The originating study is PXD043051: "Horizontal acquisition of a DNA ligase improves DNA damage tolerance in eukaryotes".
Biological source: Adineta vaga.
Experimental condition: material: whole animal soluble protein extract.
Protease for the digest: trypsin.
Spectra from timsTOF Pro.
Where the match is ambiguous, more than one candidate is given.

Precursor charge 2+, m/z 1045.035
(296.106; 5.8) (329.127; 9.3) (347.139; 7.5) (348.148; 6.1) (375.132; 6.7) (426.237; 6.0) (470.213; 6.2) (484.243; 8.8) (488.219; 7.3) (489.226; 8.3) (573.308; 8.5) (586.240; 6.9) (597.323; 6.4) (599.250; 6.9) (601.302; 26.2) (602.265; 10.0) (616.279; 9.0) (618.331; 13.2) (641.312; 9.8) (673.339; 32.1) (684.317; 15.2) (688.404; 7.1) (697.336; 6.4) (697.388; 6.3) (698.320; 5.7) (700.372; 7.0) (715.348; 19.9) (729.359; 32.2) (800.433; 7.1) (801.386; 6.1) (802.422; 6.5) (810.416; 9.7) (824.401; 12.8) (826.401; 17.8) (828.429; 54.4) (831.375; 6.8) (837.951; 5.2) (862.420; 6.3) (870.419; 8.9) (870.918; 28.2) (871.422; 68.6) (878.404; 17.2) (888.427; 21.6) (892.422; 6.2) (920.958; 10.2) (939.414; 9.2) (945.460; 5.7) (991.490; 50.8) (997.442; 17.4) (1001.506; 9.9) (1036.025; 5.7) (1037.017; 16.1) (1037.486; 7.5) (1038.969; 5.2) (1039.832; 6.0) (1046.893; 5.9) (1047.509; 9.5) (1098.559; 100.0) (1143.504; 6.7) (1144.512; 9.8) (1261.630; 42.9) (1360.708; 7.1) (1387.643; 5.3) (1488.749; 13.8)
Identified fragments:
y6 673.339
y7 801.386
y8 888.427
y12 1360.708
y13 1488.749
b5 488.219
b6 601.302
b7 729.359
y8-H2O 870.419
y15-NH3^2 828.429
b5-H2O 470.213
a6 573.308
p-H2O^2 1036.025
internal GMDA 375.132
Proposed peptides: {"IGMDALQIYPVSQANANQR": 0.90}
Mods: none; Calculated mass: 2088.0422 Da; Intensity explained: 25%; Bond coverage: 6 of 18; Order not fixed by the main ion series: I1-A5, I8-V11, A14-R19